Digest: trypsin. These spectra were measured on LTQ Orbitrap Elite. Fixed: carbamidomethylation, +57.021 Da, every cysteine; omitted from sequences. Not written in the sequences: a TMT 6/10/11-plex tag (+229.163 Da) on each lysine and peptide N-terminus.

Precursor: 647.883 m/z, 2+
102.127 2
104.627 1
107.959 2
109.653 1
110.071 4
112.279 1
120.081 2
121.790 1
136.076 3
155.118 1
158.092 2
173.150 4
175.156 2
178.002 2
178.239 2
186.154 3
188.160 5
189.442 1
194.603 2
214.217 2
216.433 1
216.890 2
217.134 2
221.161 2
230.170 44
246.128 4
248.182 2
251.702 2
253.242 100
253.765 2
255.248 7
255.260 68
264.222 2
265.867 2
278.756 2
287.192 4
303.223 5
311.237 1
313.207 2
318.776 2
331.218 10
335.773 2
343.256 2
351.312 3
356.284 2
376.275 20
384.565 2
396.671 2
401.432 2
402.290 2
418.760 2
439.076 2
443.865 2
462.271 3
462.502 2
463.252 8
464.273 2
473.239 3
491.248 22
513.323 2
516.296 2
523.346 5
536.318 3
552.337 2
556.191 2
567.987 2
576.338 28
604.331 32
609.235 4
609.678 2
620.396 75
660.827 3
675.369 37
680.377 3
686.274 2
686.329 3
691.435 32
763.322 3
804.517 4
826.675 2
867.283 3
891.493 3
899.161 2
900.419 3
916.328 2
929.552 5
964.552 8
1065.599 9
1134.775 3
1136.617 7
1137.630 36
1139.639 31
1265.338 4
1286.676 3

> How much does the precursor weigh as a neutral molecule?
Using (m/z − 1.00728) × 2, the mass is 1293.751 Da.

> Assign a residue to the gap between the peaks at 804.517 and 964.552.
Observed 160.035, residue mass 160.031, matched to cysteine (C) with carbamidomethylation.

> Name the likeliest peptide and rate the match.
TCIAPFK
Probability: 99%

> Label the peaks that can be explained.
120.081 [immonium F], 230.170 [cleaved tag], 303.223 [a1], 331.218 [b1], 376.275 [y1], 463.252 [a2], 473.239 [b2-H2O], 491.248 [b2], 523.346 [y2], 576.338 [a3], 604.331 [b3], 620.396 [y3], 675.369 [b4], 691.435 [y4], 804.517 [y5], 964.552 [y6]

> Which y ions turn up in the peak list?
y1, y2, y3, y4, y5 and y6.

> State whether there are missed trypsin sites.
Missed cleavages: none.

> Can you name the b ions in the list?
b1, b2, b3 and b4.